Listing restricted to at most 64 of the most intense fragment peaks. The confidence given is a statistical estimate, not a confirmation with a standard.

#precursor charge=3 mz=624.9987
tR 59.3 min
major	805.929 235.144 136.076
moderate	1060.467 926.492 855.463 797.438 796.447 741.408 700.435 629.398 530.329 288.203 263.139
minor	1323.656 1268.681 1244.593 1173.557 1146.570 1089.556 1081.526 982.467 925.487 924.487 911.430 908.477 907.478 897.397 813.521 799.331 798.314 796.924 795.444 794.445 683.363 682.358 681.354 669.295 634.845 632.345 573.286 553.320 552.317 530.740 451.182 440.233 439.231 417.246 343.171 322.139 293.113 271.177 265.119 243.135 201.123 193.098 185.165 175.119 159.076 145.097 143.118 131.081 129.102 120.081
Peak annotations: [(175.119, "y(1) +R"), (288.203, "y(2) +L"), (417.246, "y(3) +E"), (530.329, "y(4) +I"), (629.398, "y(5) +V"), (700.435, "y(6) +A"), (813.521, "y(7) +L"), (1268.681, "y(11)"), (634.845, "y(11)^2+"), (741.408, "y(13)^2+ +GR"), (805.929, "y(14)^2+ +E"), (855.463, "y(15)^2+ +V"), (263.139, "b(2) +YV"), (1060.467, "b(9)"), (530.740, "b(9)^2+"), (1173.557, "b(10) +L"), (1244.593, "b(11) +A"), (271.177, "y(2)-NH3"), (796.924, "y(14)-H2O^2+"), (343.171, "b(6)-NH3^2+"), (235.144, "a(2)"), (243.135, "internal-IE"), (136.076, "Y immonium")]
Shortlist: {"YVEGRPENDLAVIELR": 0.99}
PTMs: none | Mass error: +0.1 ppm | Matched intensity: 69% | Cleavages seen: 11 of 15 | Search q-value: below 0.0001 | Source protein: Protein Z, vitamin K-dependent plasma glycoprotein a (proza, A0A8C4GXA1) | Organism: Dicentrarchus labrax | Measured neutral mass: 1871.974 Da | Order taken from the database: G4-R5, P6-D9

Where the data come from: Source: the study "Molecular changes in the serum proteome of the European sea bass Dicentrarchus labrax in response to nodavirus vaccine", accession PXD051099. Sample from Dicentrarchus labrax. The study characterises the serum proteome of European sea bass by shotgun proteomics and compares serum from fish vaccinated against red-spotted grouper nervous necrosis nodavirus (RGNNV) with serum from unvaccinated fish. Experimental condition: material: blood serum. The protein sample was treated with trypsin for digestion. MS instrument: Orbitrap Exploris 480.